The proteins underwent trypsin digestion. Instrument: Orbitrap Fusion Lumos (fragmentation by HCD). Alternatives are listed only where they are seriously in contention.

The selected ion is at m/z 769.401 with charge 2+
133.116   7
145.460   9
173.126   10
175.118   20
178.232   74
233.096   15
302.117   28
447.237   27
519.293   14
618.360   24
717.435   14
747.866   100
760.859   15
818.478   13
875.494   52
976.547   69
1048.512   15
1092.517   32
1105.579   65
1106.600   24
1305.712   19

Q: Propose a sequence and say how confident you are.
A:
1. MTSLETGTVVSGTVR, secure, 99%

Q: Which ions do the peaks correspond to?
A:
* 175.118 = y(1)
* 519.293 = y(5)
* 618.360 = y(6)
* 717.435 = y(7)
* 818.478 = y(8)
* 875.494 = y(9)
* 976.547 = y(10)
* 1105.579 = y(11)
* 1305.712 = y(13)
* 233.096 = b(2)
* 302.117 = b(3)-H2O

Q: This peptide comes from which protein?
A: Uncharacterized protein (I4F81_005447, A0ACC3BYQ8, Pyropia yezoensis), residues 252 to 266 (not unique: other genes encoding it, 1).

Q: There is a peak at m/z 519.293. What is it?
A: That peak, m/z 519.293, is y(5): the last 5 residues (SGTVR), charge 1+.

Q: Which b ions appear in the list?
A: b2.

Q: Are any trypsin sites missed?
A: None present.